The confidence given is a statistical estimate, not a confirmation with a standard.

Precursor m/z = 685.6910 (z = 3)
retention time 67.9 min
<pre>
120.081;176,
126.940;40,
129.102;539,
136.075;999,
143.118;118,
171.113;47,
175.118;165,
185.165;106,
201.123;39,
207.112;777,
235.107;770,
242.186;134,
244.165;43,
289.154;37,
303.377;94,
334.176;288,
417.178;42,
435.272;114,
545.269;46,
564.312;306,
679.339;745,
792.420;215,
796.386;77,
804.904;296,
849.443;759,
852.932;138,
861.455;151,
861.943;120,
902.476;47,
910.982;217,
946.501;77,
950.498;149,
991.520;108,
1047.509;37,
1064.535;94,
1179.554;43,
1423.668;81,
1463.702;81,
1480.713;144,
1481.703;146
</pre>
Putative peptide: YAVLKGPFDNTGIDEFLR (0.99)
Chemical formula: C95H143N23O28; Calculated mass: 2054.0473 Da; Bond coverage: 15 of 17; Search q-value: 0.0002; Residues the ladder does not order: P7-F8, F16-L17
Interpreted peaks:
<pre>
120.081;176 = immonium F,
126.940;40 = unassigned,
129.102;539 = unassigned,
136.075;999 = immonium Y,
143.118;118 = internal AV-CO,
171.113;47 = internal AV,
175.118;165 = y(1)+,
185.165;106 = unassigned,
201.123;39 = unassigned,
207.112;777 = a(2)+,
235.107;770 = b(2)+,
242.186;134 = internal LK,
244.165;43 = unassigned,
289.154;37 = unassigned,
303.377;94 = unassigned,
334.176;288 = b(3)+,
417.178;42 = internal GPFD,
435.272;114 = y(3)+,
545.269;46 = unassigned,
564.312;306 = y(4)+,
679.339;745 = y(5)+,
792.420;215 = y(6)+,
796.386;77 = y(14)-NH3++,
804.904;296 = y(14)++,
849.443;759 = y(7)+,
852.932;138 = y(15)-NH3++,
861.455;151 = y(15)++,
861.943;120 = unassigned,
902.476;47 = y(16)-NH3++,
910.982;217 = y(16)++,
946.501;77 = y(17)++,
950.498;149 = y(8)+,
991.520;108 = b(9)+,
1047.509;37 = y(9)-NH3+,
1064.535;94 = y(9)+,
1179.554;43 = y(10)+,
1423.668;81 = y(12)+,
1463.702;81 = y(13)-NH3+,
1480.713;144 = y(13)+,
1481.703;146 = unassigned
</pre>

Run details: The digestion used trypsin. The data were collected using HCD fragmentation.